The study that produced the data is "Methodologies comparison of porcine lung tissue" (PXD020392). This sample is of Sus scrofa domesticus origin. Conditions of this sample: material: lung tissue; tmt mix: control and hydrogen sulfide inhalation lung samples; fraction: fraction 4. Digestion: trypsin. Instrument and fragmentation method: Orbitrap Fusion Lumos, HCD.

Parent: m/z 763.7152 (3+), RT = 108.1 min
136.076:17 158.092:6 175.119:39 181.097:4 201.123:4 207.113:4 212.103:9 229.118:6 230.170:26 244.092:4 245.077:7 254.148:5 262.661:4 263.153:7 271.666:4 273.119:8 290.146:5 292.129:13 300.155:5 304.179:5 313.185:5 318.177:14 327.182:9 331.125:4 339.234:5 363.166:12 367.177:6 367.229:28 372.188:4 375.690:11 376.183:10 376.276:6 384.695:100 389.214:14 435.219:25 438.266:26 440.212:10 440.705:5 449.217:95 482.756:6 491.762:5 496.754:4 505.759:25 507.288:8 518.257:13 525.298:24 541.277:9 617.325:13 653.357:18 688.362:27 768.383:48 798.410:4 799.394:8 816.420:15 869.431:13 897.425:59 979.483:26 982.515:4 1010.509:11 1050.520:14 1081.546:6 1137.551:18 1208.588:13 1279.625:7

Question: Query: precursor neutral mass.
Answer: 2288.124 Da, where the mass equals 3 times (m/z − 1.00728).

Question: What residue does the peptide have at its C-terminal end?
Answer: R, that is, arginine.

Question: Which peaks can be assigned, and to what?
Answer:
| m/z | ion |
|---|---|
| 175.12 | y1 |
| 290.15 | y2 |
| 389.21 | y3 |
| 518.26 | y4 |
| 617.33 | y5 |
| 688.36 | y6 |
| 816.42 | y7 |
| 979.48 | y8 |
| 1050.52 | y9 |
| 1137.55 | y10 |
| 1208.59 | y11 |
| 1279.63 | y12 |
| 367.23 | b1 |
| 438.27 | b2 |
| 525.30 | b3 |
| 263.15 | b3++ |
| 653.36 | b4 |
| 327.18 | b4++ |
| 768.38 | b5 |
| 384.70 | b5++ |
| 897.43 | b6 |
| 449.22 | b6++ |
| 1010.51 | b7 |
| 505.76 | b7++ |
| 1081.55 | b8 |
| 541.28 | b8++ |
| 158.09 | y1-NH3 |
| 273.12 | y2-NH3 |
| 372.19 | y3-NH3 |
| 798.41 | y7-H2O |
| 799.39 | y7-NH3 |
| 507.29 | b3-H2O |
| 254.15 | b3-H2O++ |
| 318.18 | b4-H2O++ |
| 375.69 | b5-H2O++ |
| 376.18 | b5-NH3++ |
| 440.21 | b6-H2O++ |
| 440.71 | b6-NH3++ |
| 496.75 | b7-H2O++ |
| 339.23 | a1 |
| 869.43 | a6 |
| 982.52 | a7 |
| 201.12 | internal VE-CO |
| 229.12 | internal VE |
| 244.09 | internal QD |
| 245.08 | internal DE |
| 292.13 | internal YQ |
| 300.16 | internal AVE |
| 331.13 | internal SQD |
| 363.17 | internal AYQ |
| 136.08 | immonium Y |
| 230.17 | intact tag |

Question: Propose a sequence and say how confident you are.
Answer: (+229.16)-HASQDELAASAYQAVEVDR (very high)

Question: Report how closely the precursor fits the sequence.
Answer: Calculation gives m/z 763.7151, hence an error of +0.1 ppm.